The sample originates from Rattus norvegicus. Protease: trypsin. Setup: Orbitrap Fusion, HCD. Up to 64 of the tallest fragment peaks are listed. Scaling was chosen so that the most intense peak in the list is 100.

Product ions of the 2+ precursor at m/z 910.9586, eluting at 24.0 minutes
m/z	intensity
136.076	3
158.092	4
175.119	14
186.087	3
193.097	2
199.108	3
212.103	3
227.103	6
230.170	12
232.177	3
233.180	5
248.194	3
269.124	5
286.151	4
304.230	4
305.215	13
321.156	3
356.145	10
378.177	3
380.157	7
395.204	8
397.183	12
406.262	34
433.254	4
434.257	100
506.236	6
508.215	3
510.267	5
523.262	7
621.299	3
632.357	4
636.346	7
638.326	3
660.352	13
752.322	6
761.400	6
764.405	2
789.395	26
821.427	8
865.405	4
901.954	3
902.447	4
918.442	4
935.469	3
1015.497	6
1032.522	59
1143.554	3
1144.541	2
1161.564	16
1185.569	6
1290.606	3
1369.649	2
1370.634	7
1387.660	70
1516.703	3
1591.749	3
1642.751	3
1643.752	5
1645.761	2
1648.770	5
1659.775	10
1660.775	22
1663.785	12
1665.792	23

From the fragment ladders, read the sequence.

Precursor record: m/z 910.9586 | charge 2+ | neutral mass 1819.903 Da.

From the C-terminus, the y series, with water plus one proton (19.018) as its origin:
y1 175.119: +156.101 = R
y3 395.204: +220.085 = a gap, perhaps G + Y
y4 523.262: +128.058 = Q
y5 636.346: +113.084 = L/I
y6 764.405: +128.059 = Q
y7 821.427: +57.022 = G
y8 935.469: +114.042 = N
y9 1032.522: +97.053 = P
y10 1161.564: +129.042 = E
y11 1290.606: +129.042 = E
y12 1387.660: +97.054 = P
MH+ minus the last y ion: 433.25 = E with the terminal +304.21

We read the b series from the N-terminus, starting from a proton (1.007):
b1 434.257: +433.250 = E with the terminal +304.21
b3 660.352: +226.095 = a gap, perhaps E + P
b4 789.395: +129.043 = E
b? 1185.569: +396.174 = a gap, left open

Together the steps give (+304.21)-EPEEPNGQLQ[gap 220.085]R, with each open stretch written as its mass. L is written for L/I.

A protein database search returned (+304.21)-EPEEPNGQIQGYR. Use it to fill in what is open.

The gap of 220.085 is GY, calculated 220.085.
Calculated mass 1819.903 Da; observed 1819.903 Da.

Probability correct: 99%
Fragment ions: 175.119 y1, 395.204 y3, 523.262 y4, 636.346 y5, 764.405 y6, 821.427 y7, 935.469 y8, 1032.522 y9, 1161.564 y10, 1290.606 y11, 1387.660 y12, 434.257 b1, 660.352 b3, 789.395 b4, 1185.569 b8, 158.092 y1-NH3, 321.156 y2-NH3, 378.177 y3-NH3, 506.236 y4-NH3, 918.442 y8-NH3, 1015.497 y9-NH3, 1143.554 y10-H2O, 1144.541 y10-NH3, 1369.649 y12-H2O, 1370.634 y12-NH3, 406.262 a1, 632.357 a3, 761.400 a4, 901.954 precursor-H2O++, 902.447 precursor-NH3++, 186.087 internal GQ, 199.108 internal PE-CO, 212.103 internal PN, 227.103 internal PE, 269.124 internal PNG, 356.145 internal PEE, 397.183 internal PNGQ, 510.267 internal PNGQI, 638.326 internal PNGQIQ, 136.076 imm Y, 305.215 whole tag